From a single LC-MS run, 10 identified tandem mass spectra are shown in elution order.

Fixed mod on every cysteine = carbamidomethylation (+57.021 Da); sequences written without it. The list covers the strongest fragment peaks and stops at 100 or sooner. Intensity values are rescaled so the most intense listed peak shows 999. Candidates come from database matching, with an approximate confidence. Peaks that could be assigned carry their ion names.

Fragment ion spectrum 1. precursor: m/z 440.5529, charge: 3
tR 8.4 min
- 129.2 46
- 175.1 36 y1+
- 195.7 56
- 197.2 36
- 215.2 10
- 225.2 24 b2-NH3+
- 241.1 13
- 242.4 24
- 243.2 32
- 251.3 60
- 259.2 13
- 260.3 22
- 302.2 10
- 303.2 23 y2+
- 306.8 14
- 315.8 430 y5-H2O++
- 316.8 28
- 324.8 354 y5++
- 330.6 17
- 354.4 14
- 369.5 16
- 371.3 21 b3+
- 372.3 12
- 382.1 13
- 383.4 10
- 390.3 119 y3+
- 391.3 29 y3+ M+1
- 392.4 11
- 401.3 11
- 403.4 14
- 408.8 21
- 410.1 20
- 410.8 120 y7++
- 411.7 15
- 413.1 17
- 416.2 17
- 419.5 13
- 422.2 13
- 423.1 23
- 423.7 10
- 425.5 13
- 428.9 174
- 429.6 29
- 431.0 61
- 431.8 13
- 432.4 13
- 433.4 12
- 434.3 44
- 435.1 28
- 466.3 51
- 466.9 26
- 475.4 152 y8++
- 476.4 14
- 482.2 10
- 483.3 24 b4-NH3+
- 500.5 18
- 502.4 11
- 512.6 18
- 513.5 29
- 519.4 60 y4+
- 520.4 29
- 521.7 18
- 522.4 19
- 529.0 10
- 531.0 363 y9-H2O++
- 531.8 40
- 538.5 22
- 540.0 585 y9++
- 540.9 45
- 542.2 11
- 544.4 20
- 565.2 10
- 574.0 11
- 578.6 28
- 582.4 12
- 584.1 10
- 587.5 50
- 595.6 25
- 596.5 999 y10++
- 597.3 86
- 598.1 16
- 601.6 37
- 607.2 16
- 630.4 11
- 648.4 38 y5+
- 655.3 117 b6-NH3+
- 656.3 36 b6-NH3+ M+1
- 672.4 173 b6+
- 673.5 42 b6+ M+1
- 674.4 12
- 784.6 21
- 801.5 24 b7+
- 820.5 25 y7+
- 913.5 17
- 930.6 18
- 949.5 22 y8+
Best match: KIEEGDEESKR
Match confidence: 99%
Formula: C53H90N16O23
Theoretical neutral mass: 1318.6365 Da
Backbone bonds with an ion: 9 of 10
Protein's organism: Bacillus subtilis
Observed mass: 1318.637 Da
Stretches of unproven order: G5-D6

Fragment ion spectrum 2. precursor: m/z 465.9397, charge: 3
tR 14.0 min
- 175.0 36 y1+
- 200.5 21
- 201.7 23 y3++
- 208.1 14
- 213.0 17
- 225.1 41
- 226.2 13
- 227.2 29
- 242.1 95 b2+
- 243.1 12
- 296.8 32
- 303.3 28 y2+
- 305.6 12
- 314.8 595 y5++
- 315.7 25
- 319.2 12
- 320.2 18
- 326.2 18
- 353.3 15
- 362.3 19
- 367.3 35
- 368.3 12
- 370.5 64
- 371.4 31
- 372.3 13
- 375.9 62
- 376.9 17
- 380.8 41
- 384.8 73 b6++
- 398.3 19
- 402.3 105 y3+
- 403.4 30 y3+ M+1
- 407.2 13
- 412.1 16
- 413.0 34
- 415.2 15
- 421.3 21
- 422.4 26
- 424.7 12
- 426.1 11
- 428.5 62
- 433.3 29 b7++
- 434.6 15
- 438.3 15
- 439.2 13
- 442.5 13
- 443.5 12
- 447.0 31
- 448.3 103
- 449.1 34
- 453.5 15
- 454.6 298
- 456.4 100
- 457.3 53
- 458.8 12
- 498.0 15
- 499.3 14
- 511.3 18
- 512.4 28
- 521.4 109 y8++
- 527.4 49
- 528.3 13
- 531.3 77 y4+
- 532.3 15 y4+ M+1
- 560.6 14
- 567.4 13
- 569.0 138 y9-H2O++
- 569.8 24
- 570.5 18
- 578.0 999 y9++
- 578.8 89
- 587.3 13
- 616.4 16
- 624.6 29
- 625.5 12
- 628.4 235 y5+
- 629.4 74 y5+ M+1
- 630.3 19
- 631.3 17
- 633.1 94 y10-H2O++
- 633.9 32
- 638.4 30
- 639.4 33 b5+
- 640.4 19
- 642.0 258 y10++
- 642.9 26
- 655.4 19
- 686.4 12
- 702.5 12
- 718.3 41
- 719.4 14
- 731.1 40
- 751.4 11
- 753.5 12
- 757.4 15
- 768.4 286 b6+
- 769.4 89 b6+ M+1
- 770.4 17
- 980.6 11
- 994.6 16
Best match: LQLRQEPEVKR
Match confidence: 99%
Formula: C60H106N20O18
Theoretical neutral mass: 1394.7994 Da
Backbone bonds with an ion: 9 of 10
Protein's organism: Bacillus subtilis
Observed mass: 1394.797 Da
Stretches of unproven order: R4-Q5

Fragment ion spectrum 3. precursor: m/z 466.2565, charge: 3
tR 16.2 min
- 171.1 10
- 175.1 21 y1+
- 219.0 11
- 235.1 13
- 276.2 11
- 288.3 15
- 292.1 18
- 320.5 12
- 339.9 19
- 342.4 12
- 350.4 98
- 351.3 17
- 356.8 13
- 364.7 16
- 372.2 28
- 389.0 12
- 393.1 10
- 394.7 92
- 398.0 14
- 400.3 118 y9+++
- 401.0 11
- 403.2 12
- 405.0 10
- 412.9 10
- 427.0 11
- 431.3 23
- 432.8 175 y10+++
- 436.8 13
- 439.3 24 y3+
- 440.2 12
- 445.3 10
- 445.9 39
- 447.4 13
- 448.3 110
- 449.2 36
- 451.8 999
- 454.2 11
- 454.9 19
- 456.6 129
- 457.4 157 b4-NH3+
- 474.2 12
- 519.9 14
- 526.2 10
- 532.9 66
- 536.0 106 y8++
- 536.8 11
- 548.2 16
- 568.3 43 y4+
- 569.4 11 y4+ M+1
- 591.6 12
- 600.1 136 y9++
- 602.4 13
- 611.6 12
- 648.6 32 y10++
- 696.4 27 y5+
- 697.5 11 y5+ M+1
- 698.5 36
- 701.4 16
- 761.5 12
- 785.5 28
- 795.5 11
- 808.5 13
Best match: TPKFKVQEYTR
Match confidence: 99%
Formula: C64H101N17O18
Theoretical neutral mass: 1395.7510 Da
Backbone bonds with an ion: 7 of 10
Protein's organism: Bacillus subtilis
Observed mass: 1395.748 Da
Stretches of unproven order: F4-V6, Y9-T10

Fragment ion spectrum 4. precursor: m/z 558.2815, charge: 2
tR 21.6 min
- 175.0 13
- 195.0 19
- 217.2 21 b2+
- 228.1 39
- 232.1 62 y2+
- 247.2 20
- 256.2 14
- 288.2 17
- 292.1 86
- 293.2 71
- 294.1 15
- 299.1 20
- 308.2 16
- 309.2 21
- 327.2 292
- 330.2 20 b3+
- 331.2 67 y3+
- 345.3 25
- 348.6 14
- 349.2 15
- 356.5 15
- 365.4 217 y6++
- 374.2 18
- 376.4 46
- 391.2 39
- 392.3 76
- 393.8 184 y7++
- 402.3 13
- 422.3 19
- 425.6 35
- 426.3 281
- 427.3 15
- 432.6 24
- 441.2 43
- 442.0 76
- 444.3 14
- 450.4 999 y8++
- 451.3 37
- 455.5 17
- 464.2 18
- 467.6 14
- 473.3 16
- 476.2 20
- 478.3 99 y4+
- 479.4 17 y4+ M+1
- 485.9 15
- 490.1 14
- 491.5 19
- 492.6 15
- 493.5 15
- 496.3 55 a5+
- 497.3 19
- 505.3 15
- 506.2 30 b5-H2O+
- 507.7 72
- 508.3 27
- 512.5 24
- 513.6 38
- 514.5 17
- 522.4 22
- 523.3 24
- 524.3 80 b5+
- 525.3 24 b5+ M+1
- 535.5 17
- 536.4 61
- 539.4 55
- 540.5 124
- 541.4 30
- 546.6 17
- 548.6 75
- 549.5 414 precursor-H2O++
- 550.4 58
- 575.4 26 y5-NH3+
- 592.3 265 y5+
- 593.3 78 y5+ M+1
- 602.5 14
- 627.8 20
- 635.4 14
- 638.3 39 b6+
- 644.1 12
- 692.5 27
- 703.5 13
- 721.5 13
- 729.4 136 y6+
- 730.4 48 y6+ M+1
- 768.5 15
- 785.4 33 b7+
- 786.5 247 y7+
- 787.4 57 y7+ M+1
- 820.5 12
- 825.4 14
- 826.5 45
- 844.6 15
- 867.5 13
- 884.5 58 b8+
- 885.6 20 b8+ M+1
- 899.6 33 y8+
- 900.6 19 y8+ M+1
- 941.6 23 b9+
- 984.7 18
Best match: TDLGHNFVGR
Match confidence: 99%
Formula: C48H74N16O15
Theoretical neutral mass: 1114.5520 Da
Backbone bonds with an ion: 8 of 9
Protein's organism: Bacillus subtilis
Observed mass: 1114.548 Da
Stretches of unproven order: T1-D2

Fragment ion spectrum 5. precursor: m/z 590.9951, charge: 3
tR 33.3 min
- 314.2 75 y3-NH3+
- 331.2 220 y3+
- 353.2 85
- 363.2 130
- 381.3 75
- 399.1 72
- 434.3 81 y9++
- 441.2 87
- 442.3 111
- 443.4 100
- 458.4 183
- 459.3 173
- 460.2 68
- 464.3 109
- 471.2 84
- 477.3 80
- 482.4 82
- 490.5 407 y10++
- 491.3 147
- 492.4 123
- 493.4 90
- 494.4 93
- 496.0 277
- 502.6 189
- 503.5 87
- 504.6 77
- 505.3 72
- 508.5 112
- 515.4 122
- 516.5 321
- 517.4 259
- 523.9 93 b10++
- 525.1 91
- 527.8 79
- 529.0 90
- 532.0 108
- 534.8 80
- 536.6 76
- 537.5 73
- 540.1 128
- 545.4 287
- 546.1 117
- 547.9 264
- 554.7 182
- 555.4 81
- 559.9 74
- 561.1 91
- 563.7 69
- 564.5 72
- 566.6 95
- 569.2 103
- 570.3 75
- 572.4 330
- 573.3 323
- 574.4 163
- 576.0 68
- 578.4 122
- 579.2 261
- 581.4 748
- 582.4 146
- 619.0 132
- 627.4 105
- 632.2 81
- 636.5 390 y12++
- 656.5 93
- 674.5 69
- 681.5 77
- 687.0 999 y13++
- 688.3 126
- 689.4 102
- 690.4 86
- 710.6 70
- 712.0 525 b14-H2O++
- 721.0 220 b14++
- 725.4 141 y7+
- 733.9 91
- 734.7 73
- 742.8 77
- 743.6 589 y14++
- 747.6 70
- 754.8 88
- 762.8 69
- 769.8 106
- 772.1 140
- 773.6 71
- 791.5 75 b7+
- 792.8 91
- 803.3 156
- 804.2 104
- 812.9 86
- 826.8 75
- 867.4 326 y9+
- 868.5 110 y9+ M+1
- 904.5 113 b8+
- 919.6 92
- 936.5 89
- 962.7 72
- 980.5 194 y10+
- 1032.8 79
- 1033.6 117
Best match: EGVITYKIAAHAADLAK
Match confidence: 99%
Formula: C80H131N21O24
Theoretical neutral mass: 1769.9676 Da
Backbone bonds with an ion: 7 of 16
Protein's organism: Bacillus subtilis
Observed mass: 1769.963 Da
Stretches of unproven order: E1-V3, Y6-K7, H11-D14, L15-K17

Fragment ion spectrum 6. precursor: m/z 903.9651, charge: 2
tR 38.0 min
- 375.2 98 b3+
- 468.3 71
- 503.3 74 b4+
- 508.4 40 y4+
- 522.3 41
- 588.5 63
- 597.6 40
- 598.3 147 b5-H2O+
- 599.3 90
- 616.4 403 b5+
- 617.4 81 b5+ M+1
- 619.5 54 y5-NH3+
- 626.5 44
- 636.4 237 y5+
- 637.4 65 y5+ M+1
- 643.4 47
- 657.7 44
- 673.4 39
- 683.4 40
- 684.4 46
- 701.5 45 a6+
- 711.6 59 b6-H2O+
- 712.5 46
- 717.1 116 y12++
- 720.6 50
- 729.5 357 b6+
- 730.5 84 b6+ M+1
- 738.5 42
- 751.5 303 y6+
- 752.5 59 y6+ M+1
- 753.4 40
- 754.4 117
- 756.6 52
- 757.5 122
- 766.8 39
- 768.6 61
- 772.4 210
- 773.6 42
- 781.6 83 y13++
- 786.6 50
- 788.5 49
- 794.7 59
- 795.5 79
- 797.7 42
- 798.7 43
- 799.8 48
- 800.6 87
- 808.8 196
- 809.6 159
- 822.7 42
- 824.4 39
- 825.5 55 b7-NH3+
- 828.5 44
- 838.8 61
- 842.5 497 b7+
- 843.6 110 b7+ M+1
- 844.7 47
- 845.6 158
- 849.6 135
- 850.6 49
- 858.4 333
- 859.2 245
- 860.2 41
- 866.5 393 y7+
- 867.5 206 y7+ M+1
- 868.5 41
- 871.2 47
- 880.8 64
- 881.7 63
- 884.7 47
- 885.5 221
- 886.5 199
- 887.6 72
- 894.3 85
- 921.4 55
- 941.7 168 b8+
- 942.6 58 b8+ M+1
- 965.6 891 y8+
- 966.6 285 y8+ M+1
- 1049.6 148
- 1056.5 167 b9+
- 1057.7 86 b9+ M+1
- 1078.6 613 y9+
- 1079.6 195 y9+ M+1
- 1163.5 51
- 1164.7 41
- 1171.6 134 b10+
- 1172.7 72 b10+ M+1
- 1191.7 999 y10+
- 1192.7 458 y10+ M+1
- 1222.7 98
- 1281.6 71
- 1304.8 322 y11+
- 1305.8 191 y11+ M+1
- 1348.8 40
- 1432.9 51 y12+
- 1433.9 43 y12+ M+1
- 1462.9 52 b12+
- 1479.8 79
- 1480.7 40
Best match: MNEKILIVDDQYGIR
Match confidence: 99%
Formula: C79H131N21O25S
Theoretical neutral mass: 1805.9346 Da
Backbone bonds with an ion: 11 of 14
Protein's organism: Bacillus subtilis
Observed mass: 1805.916 Da
Stretches of unproven order: M1-N2, G13-R15

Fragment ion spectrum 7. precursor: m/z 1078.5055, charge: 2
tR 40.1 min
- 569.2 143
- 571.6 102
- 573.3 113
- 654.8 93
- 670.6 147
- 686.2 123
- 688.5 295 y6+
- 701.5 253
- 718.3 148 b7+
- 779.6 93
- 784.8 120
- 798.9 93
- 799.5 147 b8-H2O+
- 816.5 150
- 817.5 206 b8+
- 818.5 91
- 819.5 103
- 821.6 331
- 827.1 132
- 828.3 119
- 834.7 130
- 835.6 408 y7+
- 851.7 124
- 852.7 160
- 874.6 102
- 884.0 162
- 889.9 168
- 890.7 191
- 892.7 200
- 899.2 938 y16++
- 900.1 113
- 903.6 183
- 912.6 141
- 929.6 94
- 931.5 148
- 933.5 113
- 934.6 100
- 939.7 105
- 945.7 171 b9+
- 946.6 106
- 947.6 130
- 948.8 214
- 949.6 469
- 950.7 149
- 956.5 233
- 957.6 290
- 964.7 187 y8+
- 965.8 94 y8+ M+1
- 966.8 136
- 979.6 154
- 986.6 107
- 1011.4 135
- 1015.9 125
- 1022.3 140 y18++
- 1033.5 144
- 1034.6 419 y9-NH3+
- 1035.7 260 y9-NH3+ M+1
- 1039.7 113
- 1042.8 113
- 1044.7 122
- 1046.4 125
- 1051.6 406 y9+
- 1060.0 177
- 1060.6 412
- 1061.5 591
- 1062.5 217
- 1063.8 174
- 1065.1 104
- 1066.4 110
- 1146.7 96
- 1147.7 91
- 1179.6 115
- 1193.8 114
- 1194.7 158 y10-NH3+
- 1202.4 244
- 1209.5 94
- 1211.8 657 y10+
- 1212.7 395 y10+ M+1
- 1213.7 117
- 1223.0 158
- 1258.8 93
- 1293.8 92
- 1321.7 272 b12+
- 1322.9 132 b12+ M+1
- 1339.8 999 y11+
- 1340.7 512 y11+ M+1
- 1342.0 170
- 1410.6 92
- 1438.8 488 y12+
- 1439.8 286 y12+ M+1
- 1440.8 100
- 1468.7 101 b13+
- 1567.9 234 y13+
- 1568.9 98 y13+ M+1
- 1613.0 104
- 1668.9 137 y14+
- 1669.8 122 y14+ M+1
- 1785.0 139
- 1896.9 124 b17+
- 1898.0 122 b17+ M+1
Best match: LMDGATEVKCSEFGEELIK
Match confidence: 99%
Formula: C92H150N22O33S2
Theoretical neutral mass: 2155.0177 Da
Backbone bonds with an ion: 12 of 18
Protein's organism: Bacillus subtilis
Observed mass: 2154.996 Da
Stretches of unproven order: M2-D3, G4-A5, G14-L17, I18-K19

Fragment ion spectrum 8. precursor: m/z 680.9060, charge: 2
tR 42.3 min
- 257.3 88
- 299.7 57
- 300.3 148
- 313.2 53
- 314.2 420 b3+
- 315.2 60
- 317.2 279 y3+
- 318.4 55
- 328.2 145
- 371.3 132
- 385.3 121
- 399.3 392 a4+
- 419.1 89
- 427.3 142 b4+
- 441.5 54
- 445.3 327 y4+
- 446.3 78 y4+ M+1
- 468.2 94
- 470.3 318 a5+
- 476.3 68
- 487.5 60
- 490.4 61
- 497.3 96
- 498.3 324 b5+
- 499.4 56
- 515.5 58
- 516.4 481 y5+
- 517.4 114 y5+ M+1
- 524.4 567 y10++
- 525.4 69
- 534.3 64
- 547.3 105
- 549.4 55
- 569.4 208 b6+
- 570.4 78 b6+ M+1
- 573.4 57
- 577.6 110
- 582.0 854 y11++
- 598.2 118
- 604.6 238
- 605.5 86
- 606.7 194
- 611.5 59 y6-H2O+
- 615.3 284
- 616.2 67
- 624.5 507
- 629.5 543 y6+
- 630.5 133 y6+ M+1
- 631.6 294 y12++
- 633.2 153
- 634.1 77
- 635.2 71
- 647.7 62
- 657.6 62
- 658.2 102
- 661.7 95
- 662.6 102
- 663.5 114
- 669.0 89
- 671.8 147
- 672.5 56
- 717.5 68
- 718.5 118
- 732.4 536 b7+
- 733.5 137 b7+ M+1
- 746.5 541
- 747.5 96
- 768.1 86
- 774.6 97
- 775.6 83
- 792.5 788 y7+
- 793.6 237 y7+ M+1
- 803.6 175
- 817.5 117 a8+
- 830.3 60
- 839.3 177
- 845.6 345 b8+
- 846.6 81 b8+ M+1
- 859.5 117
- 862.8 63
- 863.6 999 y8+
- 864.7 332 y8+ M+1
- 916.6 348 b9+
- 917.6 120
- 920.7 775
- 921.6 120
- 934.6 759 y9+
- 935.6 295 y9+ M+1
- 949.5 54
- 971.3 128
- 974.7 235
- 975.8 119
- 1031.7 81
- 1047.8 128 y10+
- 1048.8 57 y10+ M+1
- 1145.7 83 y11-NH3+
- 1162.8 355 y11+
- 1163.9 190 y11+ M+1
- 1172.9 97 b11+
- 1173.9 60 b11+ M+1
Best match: VVDLAAYIAKKGL
Match confidence: 90%
Formula: C64H109N15O17
Theoretical neutral mass: 1359.8126 Da
Backbone bonds with an ion: 11 of 12
Protein's organism: Bacillus subtilis
Observed mass: 1359.797 Da
Stretches of unproven order: G12-L13

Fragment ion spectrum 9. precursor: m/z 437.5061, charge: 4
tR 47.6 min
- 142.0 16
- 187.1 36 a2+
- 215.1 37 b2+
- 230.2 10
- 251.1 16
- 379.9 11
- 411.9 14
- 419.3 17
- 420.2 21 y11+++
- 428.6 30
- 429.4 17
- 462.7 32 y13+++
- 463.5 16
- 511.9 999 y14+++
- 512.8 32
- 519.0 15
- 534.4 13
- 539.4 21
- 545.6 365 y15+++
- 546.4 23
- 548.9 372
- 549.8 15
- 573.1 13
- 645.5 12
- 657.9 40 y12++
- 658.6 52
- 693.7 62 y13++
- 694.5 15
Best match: LTFAGIEKEIGELAKK
Match confidence: 99%
Formula: C80H135N19O24
Theoretical neutral mass: 1745.9927 Da
Backbone bonds with an ion: 5 of 15
Protein's organism: Bacillus subtilis
Observed mass: 1745.995 Da
Stretches of unproven order: I6-K16

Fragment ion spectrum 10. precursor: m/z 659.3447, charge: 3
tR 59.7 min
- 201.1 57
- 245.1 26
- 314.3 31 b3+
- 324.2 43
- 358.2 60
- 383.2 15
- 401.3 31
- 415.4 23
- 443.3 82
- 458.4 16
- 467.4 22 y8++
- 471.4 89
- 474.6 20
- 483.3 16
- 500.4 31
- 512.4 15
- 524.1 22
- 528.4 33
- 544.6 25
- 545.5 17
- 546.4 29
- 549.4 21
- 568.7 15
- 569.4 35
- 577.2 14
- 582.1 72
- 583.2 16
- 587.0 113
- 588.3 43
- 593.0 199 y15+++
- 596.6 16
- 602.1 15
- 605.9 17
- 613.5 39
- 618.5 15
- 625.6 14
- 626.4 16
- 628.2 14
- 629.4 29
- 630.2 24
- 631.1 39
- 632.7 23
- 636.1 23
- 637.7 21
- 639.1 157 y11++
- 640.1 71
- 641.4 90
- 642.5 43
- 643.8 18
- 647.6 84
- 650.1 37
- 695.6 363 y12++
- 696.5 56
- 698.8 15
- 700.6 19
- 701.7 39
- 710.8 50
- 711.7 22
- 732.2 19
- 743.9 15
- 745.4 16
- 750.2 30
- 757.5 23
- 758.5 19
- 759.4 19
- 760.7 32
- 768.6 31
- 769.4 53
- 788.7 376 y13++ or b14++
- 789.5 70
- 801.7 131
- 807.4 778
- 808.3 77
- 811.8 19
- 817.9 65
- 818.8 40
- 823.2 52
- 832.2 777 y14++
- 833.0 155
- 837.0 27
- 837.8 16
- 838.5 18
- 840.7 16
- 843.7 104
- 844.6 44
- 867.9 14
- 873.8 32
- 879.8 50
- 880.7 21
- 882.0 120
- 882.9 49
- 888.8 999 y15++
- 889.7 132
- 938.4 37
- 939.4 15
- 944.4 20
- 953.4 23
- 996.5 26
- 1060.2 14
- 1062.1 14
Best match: AELSWLDDLMESKGLIR
Match confidence: 99%
Formula: C87H142N22O28S
Theoretical neutral mass: 1975.0085 Da
Backbone bonds with an ion: 5 of 16
Protein's organism: Bacillus subtilis
Observed mass: 1975.012 Da
Stretches of unproven order: A1-E2, S4-W5, D7-L9, M10-R17

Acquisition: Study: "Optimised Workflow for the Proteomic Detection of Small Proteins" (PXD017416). Biological source: Bacillus subtilis subsp. subtilis str. 168. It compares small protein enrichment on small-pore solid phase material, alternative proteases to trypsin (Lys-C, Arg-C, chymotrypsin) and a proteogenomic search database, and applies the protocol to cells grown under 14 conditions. Sample details: strain: 168 trp+; material: cells (intracellular proteins); extract: Arg-C digest; method: LTQ Orbitrap Elite, CID. Proteins were cut into peptides with trypsin. Frag. method: CID. Expect fragment mass errors of up to 0.5 m/z.